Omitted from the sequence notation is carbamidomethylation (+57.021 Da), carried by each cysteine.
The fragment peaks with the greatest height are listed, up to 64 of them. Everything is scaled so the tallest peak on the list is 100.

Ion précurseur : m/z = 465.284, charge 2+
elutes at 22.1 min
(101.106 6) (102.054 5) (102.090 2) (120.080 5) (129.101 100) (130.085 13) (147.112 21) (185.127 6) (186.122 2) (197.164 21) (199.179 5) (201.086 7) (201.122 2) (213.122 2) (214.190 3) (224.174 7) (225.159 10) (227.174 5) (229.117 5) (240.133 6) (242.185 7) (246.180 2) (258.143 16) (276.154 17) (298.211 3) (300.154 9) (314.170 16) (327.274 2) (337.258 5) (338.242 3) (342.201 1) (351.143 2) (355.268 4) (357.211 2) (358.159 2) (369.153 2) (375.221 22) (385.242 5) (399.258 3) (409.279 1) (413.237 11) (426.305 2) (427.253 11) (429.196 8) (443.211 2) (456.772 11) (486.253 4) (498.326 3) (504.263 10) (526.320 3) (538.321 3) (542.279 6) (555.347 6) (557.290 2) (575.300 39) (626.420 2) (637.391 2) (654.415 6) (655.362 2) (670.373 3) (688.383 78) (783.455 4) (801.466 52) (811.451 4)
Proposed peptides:
#1 KLIAEVEK, very strong, 99%
PTMs: none; Chemical formula: C42H76N10O13; Backbone bonds with an ion: 7 of 7; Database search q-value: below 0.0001; From protein: Histidinol dehydrogenase (hisD, A5FFW5); Protein positions: 272-279; Species: Flavobacterium johnsoniae; Residues whose order the peaks leave open: none
Peak assignments:
(101.106 6) [a(1)] (102.054 5) [Imm-E] (102.090 2) [none] (120.080 5) [none] (129.101 100) [y(1)-H2O] (130.085 13) [y(1)-NH3] (147.112 21) [y(1)] (185.127 6) [internal IA] (186.122 2) [none] (197.164 21) [none] (199.179 5) [internal LI-CO] (201.086 7) [internal AE] (201.122 2) [internal EV-CO] (213.122 2) [none] (214.190 3) [a(2)] (224.174 7) [b(2)-H2O] (225.159 10) [b(2)-NH3] (227.174 5) [internal LI] (229.117 5) [internal EV] (240.133 6) [none] (242.185 7) [b(2)] (246.180 2) [none] (258.143 16) [y(2)-H2O] (276.154 17) [y(2)] (298.211 3) [internal LIA] (300.154 9) [internal AEV] (314.170 16) [internal IAE] (327.274 2) [a(3)] (337.258 5) [b(3)-H2O] (338.242 3) [b(3)-NH3] (342.201 1) [none] (351.143 2) [none] (355.268 4) [b(3)] (357.211 2) [y(3)-H2O] (358.159 2) [internal EVE] (369.153 2) [none] (375.221 22) [y(3)] (385.242 5) [none] (399.258 3) [none] (409.279 1) [b(4)-NH3] (413.237 11) [internal IAEV] (426.305 2) [b(4)] (427.253 11) [internal LIAE] (429.196 8) [internal AEVE] (443.211 2) [none] (456.772 11) [parent-NH3 2+] (486.253 4) [y(4)-H2O] (498.326 3) [none] (504.263 10) [y(4)] (526.320 3) [none] (538.321 3) [b(5)-NH3] (542.279 6) [none] (555.347 6) [b(5)] (557.290 2) [y(5)-H2O] (575.300 39) [y(5)] (626.420 2) [a(6)] (637.391 2) [b(6)-NH3] (654.415 6) [b(6)] (655.362 2) [none] (670.373 3) [y(6)-H2O] (688.383 78) [y(6)] (783.455 4) [b(7)] (801.466 52) [y(7)] (811.451 4) [none]

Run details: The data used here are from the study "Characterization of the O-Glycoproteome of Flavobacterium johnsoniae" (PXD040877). Organism: Flavobacterium johnsoniae UW101. The sample: strain: UW101; material: soluble fraction; extract: SDS-PAGE gel bands, trypsin digest. Protease: trypsin. Instrument used: Orbitrap Fusion Lumos.